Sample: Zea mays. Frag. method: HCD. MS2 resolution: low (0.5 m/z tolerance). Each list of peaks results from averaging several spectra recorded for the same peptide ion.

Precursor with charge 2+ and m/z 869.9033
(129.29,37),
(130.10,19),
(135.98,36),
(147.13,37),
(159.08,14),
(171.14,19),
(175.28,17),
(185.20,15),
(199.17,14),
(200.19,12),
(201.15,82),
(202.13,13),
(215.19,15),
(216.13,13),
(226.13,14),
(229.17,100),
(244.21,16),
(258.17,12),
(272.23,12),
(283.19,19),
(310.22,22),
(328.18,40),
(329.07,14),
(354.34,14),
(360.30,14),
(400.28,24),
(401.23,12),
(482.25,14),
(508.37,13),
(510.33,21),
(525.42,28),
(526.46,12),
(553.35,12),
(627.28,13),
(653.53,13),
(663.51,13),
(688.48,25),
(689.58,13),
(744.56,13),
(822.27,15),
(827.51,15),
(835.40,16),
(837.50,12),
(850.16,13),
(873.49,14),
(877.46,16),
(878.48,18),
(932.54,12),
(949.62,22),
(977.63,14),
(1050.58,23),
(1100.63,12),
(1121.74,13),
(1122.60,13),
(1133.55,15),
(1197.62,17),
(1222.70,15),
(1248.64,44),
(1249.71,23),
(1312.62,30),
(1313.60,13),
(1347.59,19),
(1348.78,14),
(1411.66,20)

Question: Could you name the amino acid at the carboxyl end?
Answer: Lysine, i.e. K.

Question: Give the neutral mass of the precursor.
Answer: From (m/z − 1.00728) × 2 we get 1737.792 Da.

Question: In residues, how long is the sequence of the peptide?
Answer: It contains 14 residues.

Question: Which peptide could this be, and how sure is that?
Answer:
  DLVVDM[+15.9949]TNFYSQYK (confident)

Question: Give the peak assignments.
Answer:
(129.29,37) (y1-H2O),
(130.10,19) (?),
(135.98,36) (immonium Y),
(147.13,37) (y1),
(159.08,14) (?),
(171.14,19) (?),
(175.28,17) (?),
(185.20,15) (?),
(199.17,14) (?),
(200.19,12) (?),
(201.15,82) (a2),
(202.13,13) (?),
(215.19,15) (?),
(216.13,13) (?),
(226.13,14) (?),
(229.17,100) (b2),
(244.21,16) (?),
(258.17,12) (?),
(272.23,12) (?),
(283.19,19) (?),
(310.22,22) (y2 or b3-H2O),
(328.18,40) (b3),
(329.07,14) (?),
(354.34,14) (?),
(360.30,14) (?),
(400.28,24) (?),
(401.23,12) (?),
(482.25,14) (?),
(508.37,13) (?),
(510.33,21) (?),
(525.42,28) (y4),
(526.46,12) (y4 iso1),
(553.35,12) (?),
(627.28,13) (?),
(653.53,13) (?),
(663.51,13) (?),
(688.48,25) (y5),
(689.58,13) (y5 iso1),
(744.56,13) (?),
(822.27,15) (?),
(827.51,15) (?),
(835.40,16) (y6),
(837.50,12) (?),
(850.16,13) (?),
(873.49,14) (?),
(877.46,16) (?),
(878.48,18) (?),
(932.54,12) (?),
(949.62,22) (y7),
(977.63,14) (?),
(1050.58,23) (y8),
(1100.63,12) (?),
(1121.74,13) (?),
(1122.60,13) (?),
(1133.55,15) (?),
(1197.62,17) (y9),
(1222.70,15) (?),
(1248.64,44) (?),
(1249.71,23) (?),
(1312.62,30) (y10),
(1313.60,13) (y10 iso1),
(1347.59,19) (?),
(1348.78,14) (?),
(1411.66,20) (y11)

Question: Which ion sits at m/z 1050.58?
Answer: m/z 1050.58 corresponds to y8, i.e. the last 8 residues (TNFYSQYK), charge 1+.

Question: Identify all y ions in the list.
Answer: y1, y4, y5, y6, y7, y8, y9, y10 and y11.

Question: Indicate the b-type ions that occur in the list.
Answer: b2 and b3.